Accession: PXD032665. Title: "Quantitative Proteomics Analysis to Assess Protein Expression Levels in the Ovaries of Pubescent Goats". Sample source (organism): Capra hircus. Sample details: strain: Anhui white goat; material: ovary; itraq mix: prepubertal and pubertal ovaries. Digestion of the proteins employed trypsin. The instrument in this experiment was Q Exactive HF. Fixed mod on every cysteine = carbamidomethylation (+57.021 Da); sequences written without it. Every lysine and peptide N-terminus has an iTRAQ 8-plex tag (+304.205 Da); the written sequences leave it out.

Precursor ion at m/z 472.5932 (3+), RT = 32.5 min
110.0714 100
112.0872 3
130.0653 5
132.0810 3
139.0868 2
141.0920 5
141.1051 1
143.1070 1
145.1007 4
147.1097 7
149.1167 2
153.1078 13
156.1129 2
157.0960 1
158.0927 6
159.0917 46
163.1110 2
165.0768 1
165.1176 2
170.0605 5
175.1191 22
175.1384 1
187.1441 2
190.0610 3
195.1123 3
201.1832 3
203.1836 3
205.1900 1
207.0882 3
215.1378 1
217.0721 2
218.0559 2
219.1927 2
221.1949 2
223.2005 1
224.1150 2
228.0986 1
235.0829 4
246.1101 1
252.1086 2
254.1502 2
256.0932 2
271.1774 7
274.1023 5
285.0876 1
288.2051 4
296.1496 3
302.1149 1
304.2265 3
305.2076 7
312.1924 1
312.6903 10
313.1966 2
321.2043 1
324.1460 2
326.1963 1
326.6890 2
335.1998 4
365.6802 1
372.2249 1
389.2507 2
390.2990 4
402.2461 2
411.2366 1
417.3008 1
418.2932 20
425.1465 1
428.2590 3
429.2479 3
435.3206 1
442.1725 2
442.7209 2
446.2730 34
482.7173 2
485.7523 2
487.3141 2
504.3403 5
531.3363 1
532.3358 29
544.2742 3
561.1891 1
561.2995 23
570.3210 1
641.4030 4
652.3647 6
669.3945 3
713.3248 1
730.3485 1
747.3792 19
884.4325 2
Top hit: INHWDGTIR
Probability: 99%
Competing matches: none close
Modified residues: only the fixed ones
Precursor mass error: -3.3 ppm
Explained intensity: 74%
Neutral mass: 1414.758 Da
Residues whose order the peaks leave open: none
Peak identities: {"110.0714": "Imm-H", "112.0872": "Imm-R-17", "158.0927": "y1-17", "159.0917": "Imm-W", "175.1191": "y1", "187.1441": "TI-28 internal", "215.1378": "TI internal", "224.1150": "NH-28 internal", "252.1086": "NH internal", "256.0932": "DGT-18 internal", "271.1774": "y2-17", "274.1023": "DGT internal", "288.2051": "y2", "296.1496": "HW-28 internal", "302.1149": "WD internal", "324.1460": "HW internal", "326.1963": "b3-18^2", "326.6890": "b3-17^2", "335.1998": "b3^2", "365.6802": "y6-17^2", "372.2249": "y3-17", "389.2507": "y3", "390.2990": "a1", "418.2932": "b1", "428.2590": "y4-18", "429.2479": "y4-17", "442.7209": "y7^2", "446.2730": "y4", "485.7523": "b5^2", "504.3403": "a2", "532.3358": "b2", "544.2742": "y5-17", "561.2995": "y5", "641.4030": "a3", "652.3647": "b3-17", "669.3945": "b3", "730.3485": "y6-17", "747.3792": "y6", "884.4325": "y7"}